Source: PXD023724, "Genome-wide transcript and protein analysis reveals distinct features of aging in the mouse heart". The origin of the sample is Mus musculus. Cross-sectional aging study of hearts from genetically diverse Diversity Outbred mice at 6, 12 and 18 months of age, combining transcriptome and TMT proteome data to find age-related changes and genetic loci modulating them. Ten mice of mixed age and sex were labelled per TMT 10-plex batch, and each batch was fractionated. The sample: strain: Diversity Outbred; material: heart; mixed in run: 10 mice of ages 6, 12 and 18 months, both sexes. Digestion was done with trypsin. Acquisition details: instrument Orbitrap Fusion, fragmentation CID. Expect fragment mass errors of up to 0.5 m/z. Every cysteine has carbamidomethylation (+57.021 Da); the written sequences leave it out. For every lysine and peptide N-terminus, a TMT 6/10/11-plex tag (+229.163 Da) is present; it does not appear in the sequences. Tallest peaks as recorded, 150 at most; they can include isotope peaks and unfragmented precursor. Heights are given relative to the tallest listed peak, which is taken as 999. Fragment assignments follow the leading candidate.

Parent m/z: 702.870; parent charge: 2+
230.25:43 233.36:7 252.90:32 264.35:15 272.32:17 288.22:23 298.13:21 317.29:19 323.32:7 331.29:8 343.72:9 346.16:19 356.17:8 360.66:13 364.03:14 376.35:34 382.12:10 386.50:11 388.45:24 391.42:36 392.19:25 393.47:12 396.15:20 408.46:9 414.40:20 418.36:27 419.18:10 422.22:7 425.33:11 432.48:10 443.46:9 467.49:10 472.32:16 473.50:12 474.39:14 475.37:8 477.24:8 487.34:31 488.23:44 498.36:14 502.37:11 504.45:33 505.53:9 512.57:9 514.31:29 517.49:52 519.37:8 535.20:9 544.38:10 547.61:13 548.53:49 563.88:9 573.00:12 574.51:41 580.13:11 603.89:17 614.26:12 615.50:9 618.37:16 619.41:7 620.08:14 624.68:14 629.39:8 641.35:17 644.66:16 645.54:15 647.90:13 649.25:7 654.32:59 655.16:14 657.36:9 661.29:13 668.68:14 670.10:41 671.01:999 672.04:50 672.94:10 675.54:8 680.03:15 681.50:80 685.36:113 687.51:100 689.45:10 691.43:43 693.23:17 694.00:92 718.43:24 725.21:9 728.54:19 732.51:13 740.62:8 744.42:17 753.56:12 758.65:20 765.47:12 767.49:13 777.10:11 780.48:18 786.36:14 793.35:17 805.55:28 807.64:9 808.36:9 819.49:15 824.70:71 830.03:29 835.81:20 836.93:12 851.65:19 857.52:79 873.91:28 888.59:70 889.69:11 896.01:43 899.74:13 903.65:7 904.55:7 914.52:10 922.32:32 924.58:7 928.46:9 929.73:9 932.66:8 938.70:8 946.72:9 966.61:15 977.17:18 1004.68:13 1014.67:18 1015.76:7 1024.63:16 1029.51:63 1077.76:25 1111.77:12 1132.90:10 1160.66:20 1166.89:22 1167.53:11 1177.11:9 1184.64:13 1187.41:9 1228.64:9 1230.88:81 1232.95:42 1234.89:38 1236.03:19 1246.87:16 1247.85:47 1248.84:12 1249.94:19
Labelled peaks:
y4	548.53
y6	718.43
y8	888.59
b2	388.45
b3	517.49
b4	574.51
b5	687.51
b7	857.52
b10	1230.88
p-H2O++	694.00
y8 13C	889.69
Suggested sequence: SAEGIGLPM(ox)ER
How sure: probable, 90%
Alternative assignments: -
Molecular formula: C56[13C]4H102N15[15N]O20S
Cleavages seen: 6 of 10
Organism: Mus musculus
Residues whose order the peaks leave open: S1-A2, G6-L7, P8-E10